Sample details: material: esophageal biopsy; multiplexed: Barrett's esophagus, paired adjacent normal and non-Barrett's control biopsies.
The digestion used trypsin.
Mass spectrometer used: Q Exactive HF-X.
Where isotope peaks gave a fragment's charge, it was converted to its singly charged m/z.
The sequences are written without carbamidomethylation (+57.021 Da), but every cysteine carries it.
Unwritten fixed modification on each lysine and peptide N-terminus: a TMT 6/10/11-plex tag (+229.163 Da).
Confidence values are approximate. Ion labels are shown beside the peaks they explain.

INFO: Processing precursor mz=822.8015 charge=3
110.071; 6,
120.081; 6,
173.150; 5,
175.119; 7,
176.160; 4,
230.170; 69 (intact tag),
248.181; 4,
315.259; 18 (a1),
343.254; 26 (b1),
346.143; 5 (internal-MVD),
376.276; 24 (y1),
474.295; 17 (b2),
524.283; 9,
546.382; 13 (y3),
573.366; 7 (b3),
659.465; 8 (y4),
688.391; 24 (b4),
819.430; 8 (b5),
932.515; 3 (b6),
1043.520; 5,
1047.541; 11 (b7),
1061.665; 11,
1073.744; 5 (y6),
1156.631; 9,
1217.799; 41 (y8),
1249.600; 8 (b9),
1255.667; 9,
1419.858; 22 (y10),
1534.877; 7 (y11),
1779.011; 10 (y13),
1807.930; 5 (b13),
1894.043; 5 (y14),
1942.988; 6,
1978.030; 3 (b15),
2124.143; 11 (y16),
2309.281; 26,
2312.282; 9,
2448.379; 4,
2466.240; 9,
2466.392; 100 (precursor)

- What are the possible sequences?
  IMVDMLDSDGSGKLGLK
How sure: 0.99